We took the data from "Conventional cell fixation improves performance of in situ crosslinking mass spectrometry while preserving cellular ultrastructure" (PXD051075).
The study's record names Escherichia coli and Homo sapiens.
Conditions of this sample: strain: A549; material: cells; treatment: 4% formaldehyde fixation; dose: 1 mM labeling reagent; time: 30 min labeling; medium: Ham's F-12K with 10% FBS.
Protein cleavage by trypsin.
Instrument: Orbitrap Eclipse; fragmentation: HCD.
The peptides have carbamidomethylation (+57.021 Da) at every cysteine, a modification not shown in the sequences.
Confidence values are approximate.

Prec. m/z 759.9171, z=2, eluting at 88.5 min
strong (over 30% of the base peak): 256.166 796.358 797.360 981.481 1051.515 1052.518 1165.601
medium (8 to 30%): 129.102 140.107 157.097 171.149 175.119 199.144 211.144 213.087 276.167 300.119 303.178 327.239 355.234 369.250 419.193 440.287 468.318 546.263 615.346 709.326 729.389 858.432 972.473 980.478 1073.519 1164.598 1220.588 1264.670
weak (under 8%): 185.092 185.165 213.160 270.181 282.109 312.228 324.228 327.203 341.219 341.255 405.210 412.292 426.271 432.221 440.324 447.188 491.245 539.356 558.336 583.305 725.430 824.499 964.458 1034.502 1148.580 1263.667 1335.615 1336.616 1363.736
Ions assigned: {"175.119": "y(1) +R", "303.178": "y(2) +Q", "432.221": "y(3) +E", "546.263": "y(4) +N", "709.326": "y(5) +Y", "796.358": "y(6) +S", "980.478": "y(7) +K[+56.0262]", "1051.515": "y(8) +A", "1164.598": "y(9) +L", "1263.667": "y(10) +V", "157.097": "b(2) +GV", "256.166": "b(3) +V", "355.234": "b(4) +V", "468.318": "b(5) +L", "539.356": "b(6) +A", "129.102": "a(2)", "327.239": "a(4)", "440.324": "a(5)", "312.228": "internal VVL", "369.250": "internal LAK[+56.0262]"}
Candidate: GVVVLAK[+56.0262]SYNEQR, good
Mods: propionylation on K7; Chemical formula: C67H111N19O21; Calculated mass: 1517.8202 Da; Mass error: -0.4 ppm; Bonds covered: 11 of 12; Order not shown by the fragments: G1-V2